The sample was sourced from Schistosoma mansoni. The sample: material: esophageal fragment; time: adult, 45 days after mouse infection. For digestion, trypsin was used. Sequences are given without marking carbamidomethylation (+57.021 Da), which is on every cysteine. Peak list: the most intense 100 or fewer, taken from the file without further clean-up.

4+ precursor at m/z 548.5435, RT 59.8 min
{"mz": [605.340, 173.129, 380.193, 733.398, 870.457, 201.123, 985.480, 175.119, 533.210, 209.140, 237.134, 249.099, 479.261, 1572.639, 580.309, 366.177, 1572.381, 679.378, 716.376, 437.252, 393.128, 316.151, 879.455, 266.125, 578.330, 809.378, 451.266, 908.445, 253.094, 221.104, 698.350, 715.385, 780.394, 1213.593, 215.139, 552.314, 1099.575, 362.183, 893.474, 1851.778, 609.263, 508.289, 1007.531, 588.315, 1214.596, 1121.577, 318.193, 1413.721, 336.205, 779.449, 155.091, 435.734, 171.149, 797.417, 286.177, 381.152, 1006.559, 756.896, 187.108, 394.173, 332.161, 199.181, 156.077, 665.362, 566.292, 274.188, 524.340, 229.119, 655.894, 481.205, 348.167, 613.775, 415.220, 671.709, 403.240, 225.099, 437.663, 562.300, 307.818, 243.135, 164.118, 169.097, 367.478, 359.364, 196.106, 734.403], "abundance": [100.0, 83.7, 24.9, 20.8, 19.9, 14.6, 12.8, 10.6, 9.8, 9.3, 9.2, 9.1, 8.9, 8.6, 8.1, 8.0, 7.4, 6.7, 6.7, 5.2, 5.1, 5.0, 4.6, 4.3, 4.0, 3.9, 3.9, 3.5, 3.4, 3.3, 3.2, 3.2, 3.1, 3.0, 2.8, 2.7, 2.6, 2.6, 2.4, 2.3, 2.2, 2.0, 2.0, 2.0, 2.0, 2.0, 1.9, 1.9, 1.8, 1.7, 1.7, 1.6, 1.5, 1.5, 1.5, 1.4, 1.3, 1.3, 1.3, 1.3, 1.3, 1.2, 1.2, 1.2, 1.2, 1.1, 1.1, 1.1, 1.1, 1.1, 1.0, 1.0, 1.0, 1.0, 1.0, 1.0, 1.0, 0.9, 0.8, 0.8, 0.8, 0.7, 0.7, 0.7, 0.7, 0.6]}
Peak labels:
y5	605.34
a2	173.13
internal LEH	380.19
y6	733.40
y7	870.46
b2	201.12
y8	985.48
y1	175.12
internal HV-CO	209.14
internal HV	237.13
internal LEHV	479.26
b5	580.31
internal EHV	366.18
b6	679.38
y6-NH3	716.38
y3	437.25
internal SLD	316.15
internal HQ	266.13
internal DH	253.09
y12-H2O(2+)	698.35
y10	1213.59
internal LE-CO	215.14
a5	552.31
internal LEH-H2O	362.18
y4	508.29
y5-NH3	588.32
y10 M+1	1214.60
y12	1413.72
internal HVV	336.21
y7(2+)	435.73
y14-H2O(2+)	797.42
internal VVS	286.18
internal DHQ	381.15
y13(2+)	756.90
internal VS	187.11
internal PAY	332.16
y2	274.19
internal LD	229.12
internal DIDH	481.21
internal EHV-H2O	348.17
internal VSLD	415.22
internal DH-CO	225.10
b5-H2O	562.30
internal LE	243.14
internal PA	169.10
y6 M+1	734.40
Interpretation: SLLEHVVSLDIDHQPAYVR
Estimated confidence: 0.99
Other contenders: -
Modified residues: none
Formula: C98H155N27O30
Monoisotopic mass: 2190.1433 Da
Mass error: +0.7 ppm
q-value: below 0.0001
From protein: Pyruvate kinase (A0A3Q0KH21)
Residues: 40-58
Protein's organism: Schistosoma mansoni
Measured neutral mass: 2190.145 Da